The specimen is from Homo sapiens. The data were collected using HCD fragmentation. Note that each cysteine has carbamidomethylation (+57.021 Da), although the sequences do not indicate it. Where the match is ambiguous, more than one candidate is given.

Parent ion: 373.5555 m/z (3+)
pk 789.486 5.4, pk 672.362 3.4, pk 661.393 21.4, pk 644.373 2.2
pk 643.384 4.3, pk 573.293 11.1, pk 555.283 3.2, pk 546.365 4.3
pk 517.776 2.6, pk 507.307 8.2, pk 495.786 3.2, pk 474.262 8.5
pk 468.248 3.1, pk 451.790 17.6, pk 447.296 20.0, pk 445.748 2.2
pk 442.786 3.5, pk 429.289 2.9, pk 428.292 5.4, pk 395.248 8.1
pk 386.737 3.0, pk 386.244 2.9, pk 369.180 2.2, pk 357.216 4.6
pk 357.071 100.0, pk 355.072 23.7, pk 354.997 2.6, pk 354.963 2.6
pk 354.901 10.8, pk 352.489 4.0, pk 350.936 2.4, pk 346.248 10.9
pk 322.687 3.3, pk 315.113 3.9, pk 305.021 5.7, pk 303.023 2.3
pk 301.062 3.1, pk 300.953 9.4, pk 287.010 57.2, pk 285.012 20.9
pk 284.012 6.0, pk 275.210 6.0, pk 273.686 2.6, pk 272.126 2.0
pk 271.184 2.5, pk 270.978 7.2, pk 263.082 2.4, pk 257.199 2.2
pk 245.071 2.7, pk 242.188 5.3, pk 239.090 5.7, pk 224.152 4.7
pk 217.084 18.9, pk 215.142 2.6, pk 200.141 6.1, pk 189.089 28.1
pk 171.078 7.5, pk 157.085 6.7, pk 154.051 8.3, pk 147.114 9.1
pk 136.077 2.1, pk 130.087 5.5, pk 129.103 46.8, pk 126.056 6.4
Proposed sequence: SELKDVTAKK 99%
Formula: C48H87N13O17; Theoretical neutral mass: 1117.6343 Da; Mass error: +9.3 ppm; Share of listed intensity explained: 43%; Backbone bonds with an ion: 8 of 9; Species: Homo sapiens; Measured neutral mass: 1117.645 Da
Peaks accounted for: {"y1-H2O": 129.103, "y1-NH3": 130.087, "y1": 147.114, "a2": 189.089, "b2": 217.084, "y4^2": 224.152, "y2-H2O": 257.199, "y5^2": 273.686, "y2": 275.210, "y6-NH3^2": 322.687, "y3": 346.248, "internal LKD": 357.216, "y7-H2O^2": 386.244, "y7-NH3^2": 386.737, "y7^2": 395.248, "y4-H2O": 429.289, "y8-H2O^2": 442.786, "y4": 447.296, "y8^2": 451.790, "y9-H2O^2": 507.307, "y5": 546.365, "b5-H2O": 555.283, "b5": 573.293, "y6-H2O": 643.384, "y6": 661.393, "b6": 672.362, "y7": 789.486}